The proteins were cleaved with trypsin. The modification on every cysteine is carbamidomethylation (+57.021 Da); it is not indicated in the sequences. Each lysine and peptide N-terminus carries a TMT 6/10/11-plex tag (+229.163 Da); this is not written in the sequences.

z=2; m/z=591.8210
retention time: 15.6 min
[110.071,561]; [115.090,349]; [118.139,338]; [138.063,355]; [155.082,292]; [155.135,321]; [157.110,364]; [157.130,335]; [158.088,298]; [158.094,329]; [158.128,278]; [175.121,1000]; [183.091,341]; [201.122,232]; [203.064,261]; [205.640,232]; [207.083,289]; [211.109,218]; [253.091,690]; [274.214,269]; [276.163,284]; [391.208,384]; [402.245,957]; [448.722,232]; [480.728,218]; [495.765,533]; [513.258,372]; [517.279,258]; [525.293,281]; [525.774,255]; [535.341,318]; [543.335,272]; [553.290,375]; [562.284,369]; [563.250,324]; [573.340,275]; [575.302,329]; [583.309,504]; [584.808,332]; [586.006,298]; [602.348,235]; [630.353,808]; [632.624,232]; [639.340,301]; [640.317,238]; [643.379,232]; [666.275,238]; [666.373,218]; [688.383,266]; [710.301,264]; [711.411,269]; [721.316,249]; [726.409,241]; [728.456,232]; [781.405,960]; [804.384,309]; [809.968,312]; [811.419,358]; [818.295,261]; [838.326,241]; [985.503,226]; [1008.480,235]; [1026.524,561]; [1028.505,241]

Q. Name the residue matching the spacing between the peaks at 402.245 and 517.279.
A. For a gap of 115.034, the match is aspartate (D), with residue mass 115.027.

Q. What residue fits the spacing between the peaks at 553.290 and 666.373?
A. The spacing comes out at 113.083. That corresponds to leucine or isoleucine (L/I), residue mass 113.084.

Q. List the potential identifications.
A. AHDLDNLR, 0.85; else something unlisted, 0.15

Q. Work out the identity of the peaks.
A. 110.071: H immonium; 157.110: y1-18; 158.094: y1-17; 175.121: y1; 391.208: b5^2; 402.245: y3; 495.765: b7-18^2; 517.279: y4; 525.293: a3; 553.290: b3; 583.309: precursor-17^2; 630.353: y5; 666.373: b4; 781.405: b5